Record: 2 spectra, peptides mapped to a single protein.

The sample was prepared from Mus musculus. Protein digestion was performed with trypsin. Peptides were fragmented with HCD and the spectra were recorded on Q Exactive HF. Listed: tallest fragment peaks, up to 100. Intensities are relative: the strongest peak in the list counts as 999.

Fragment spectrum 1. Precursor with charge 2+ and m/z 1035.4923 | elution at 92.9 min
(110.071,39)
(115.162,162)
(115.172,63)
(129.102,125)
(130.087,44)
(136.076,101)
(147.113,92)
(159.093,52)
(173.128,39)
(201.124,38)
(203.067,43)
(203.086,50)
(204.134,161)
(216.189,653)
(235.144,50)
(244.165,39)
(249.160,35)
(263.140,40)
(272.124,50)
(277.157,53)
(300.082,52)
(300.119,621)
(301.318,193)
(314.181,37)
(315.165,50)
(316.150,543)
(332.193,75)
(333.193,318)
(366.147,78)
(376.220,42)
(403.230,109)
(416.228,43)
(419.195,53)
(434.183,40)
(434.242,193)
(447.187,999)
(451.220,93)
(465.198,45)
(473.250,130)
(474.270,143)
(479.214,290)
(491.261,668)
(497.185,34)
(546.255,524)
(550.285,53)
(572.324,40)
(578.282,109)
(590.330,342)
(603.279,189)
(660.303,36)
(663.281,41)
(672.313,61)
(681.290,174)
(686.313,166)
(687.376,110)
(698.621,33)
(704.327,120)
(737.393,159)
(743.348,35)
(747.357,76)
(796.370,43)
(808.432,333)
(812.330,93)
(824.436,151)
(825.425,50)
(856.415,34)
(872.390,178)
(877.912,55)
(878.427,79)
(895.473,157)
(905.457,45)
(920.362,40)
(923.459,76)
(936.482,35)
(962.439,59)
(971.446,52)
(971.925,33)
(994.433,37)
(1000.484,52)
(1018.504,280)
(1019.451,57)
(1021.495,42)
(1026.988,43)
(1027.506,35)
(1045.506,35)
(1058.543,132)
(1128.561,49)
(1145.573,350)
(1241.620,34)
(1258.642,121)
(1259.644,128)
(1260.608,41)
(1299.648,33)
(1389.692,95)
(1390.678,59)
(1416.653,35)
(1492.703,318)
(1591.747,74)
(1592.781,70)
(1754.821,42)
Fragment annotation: 147.113 -> y1, 204.134 -> y2, 332.193 -> y3, 403.230 -> y4, 474.270 -> y5, 687.376 -> y7, 824.436 -> y8, 895.473 -> y9, 1058.543 -> y10, 1145.573 -> y11, 1258.642 -> y12, 1389.692 -> y13, 1492.703 -> y14, 1754.821 -> y16, 877.912 -> y16^2, 203.067 -> b2, 316.150 -> b3, 479.214 -> b4, 578.282 -> b5, 681.290 -> b6, 812.330 -> b7, 962.439 -> b18^2, 129.102 -> y1-18, 130.087 -> y1-17, 314.181 -> y3-18, 315.165 -> y3-17, 1241.620 -> y12-17, 663.281 -> b6-18, 994.433 -> b9-18, 451.220 -> a4, 550.285 -> a5, 1026.988 -> parent-17^2, 366.147 -> int YVC, 376.220 -> int IYV, 497.185 -> int YVCM, 110.071 -> imm H, 136.076 -> imm Y, 1259.644 -> y12 M+1
Interpretation: SDIYVCMISYAHNVAAQGK
How sure: 99%

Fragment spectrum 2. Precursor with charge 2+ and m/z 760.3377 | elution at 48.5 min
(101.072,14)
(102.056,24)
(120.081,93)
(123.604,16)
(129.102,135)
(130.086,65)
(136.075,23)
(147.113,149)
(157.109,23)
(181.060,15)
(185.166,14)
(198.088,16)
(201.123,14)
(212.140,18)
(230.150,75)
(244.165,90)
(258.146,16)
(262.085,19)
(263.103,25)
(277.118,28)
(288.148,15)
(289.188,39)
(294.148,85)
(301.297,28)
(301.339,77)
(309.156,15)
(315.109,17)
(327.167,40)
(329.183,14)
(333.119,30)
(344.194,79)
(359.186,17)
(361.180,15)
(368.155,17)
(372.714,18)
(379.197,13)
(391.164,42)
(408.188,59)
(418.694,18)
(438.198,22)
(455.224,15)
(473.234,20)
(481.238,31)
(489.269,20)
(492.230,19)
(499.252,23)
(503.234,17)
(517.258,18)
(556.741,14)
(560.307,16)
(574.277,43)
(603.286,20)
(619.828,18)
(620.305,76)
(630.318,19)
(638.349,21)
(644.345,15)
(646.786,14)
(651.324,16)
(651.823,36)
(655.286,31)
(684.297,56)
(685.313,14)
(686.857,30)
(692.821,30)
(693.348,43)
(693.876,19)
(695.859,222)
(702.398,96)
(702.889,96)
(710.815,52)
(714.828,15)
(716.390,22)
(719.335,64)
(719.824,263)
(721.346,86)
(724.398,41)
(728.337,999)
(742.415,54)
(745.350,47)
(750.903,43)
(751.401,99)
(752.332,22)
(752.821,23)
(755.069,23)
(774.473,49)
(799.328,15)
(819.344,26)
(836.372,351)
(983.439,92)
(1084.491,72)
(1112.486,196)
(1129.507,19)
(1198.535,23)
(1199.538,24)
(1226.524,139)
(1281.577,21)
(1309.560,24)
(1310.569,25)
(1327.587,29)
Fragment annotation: 147.113 -> y1, 294.148 -> y2, 408.188 -> y3, 684.297 -> y5, 799.328 -> y6, 288.148 -> b2, 359.186 -> b3, 503.234 -> b5, 574.277 -> b6, 721.346 -> b7, 361.180 -> b7^2, 836.372 -> b8, 418.694 -> b8^2, 983.439 -> b9, 492.230 -> b9^2, 1112.486 -> b10, 556.741 -> b10^2, 1226.524 -> b11, 129.102 -> y1-18, 130.086 -> y1-17, 230.150 -> y2-64, 277.118 -> y2-17, 344.194 -> y3-64, 391.164 -> y3-17, 473.234 -> y4-64, 620.305 -> y5-64, 819.344 -> b8-17, 1309.560 -> b12-64, 693.348 -> a7, 1084.491 -> a10, 1198.535 -> a11, 728.337 -> parent-64^2, 102.056 -> imm E, 120.081 -> imm F, 1199.538 -> a11 M+1, 1310.569 -> b12-64 M+1
Interpretation: RMAGSAFDFENM(ox)K
How sure: 99%

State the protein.
Rab GDP dissociation inhibitor alpha (Gdi1, P50396).

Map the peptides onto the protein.
SDIYVCMISYAHNVAAQGK (330-348), RMAGSAFDFENMK (423-435).

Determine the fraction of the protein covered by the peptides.
7% of the protein: 32 of 447 residues.